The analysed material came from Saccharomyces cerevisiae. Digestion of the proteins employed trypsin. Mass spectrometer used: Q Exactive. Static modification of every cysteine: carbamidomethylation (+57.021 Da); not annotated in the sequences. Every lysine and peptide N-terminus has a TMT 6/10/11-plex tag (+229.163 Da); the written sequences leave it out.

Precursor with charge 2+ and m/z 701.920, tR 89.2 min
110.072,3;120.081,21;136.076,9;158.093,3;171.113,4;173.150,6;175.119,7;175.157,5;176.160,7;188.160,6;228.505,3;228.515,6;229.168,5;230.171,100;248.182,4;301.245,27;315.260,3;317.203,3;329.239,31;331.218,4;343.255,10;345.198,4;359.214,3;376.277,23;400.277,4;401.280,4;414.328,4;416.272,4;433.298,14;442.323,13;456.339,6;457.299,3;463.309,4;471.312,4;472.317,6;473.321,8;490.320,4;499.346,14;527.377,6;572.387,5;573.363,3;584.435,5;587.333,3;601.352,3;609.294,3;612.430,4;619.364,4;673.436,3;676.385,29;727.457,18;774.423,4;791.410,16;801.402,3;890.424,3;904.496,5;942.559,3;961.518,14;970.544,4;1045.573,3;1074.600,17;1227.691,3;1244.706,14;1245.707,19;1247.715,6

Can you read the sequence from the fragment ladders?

The precursor at m/z 701.920, charge 2+, has a neutral mass of 1401.825 Da.

With water plus a proton (19.018) as the starting point, the y ladder from the C-terminus reads:
y1 376.277: +357.259 = K(+229.16)
y2 433.298: +57.021 = G
y ion 619.364: +186.066 = a gap that may be W, or A + D, or E + G (this step gives no order)
y ion 676.385: +57.021 = G
y ion 791.410: +115.025 = D
y ion 904.496: +113.086 = L/I
y ion 961.518: +57.022 = G
y ion 1074.600: +113.082 = L/I
From the final y ion to the whole peptide (MH+): 328.23 = V with the terminal +229.16

b ions in order from the N-terminus, measured from a proton (1.007):
b1 329.239: +328.232 = V with the terminal +229.16
b2 442.323: +113.084 = L/I
b3 499.346: +57.023 = G
b4 612.430: +113.084 = L/I
b5 727.457: +115.027 = D
b ion 970.544: +243.087 = a gap that may be D + Q, or E + N, or G + W (this step gives no order)
Step from the final b ion to the whole peptide (MH+ - H2O): 414.28 = a gap that may be G + K(+229.16) (this step gives no order)

Result: VLGLDG(186.066 Da)GK, incomplete where a mass is shown. L is written for L/I.

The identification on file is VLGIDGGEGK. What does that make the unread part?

GE accounts for the 186.066 gap (calc. 186.064).
Its calculated mass is 1401.823 Da, and the precursor gives 1401.825.

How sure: 99%
Fragment ions: y_1 +K at 376.277; y_2 +G at 433.298; y_4 +GE at 619.364; y_5 +G at 676.385; y_6 +D at 791.410; y_7 +I at 904.496; y_8 +G at 961.518; y_9 +L at 1074.600; b_1 +V at 329.239; b_2 +L at 442.323; b_3 +G at 499.346; b_4 +I at 612.430; b_5 +D at 727.457; b_8 +GGE at 970.544; y_2-NH3 at 416.272; y_4-H2O at 601.352; a_1 at 301.245; a_2 at 414.328; a_4 at 584.435; int LG at 171.113; cleaved tag at 230.171